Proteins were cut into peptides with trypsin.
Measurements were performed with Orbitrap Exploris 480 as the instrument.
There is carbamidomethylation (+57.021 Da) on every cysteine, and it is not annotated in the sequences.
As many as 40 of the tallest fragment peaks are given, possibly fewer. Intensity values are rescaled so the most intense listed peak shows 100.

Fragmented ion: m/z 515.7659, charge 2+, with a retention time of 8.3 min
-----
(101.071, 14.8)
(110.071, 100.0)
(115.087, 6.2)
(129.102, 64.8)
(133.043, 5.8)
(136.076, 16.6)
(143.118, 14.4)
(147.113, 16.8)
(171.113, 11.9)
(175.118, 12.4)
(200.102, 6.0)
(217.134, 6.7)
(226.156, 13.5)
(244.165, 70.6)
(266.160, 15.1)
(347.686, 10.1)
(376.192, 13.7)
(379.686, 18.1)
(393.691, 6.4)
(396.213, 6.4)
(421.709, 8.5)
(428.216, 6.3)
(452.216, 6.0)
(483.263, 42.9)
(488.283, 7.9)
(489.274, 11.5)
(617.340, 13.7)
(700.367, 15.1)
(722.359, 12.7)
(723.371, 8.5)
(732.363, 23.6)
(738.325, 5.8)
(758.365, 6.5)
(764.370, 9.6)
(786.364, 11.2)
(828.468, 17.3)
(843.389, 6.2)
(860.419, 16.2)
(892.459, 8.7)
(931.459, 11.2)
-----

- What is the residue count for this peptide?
  Number of residues: 9.

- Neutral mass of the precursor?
  With 1.00728 as the proton mass, (m/z − 1.00728) × 2 = 1029.517 Da.

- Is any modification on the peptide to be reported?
  No modification to report.

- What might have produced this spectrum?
  - VAQDQLSNR: confident

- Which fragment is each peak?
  {"Imm-Q": 101.071, "a2": 143.118, "b2": 171.113, "y1": 175.118, "y3": 376.192, "y7-H2O²⁺": 421.709, "y4": 489.274, "y5": 617.340, "y6": 732.363, "y7-NH3": 843.389, "y7": 860.419, "y8": 931.459}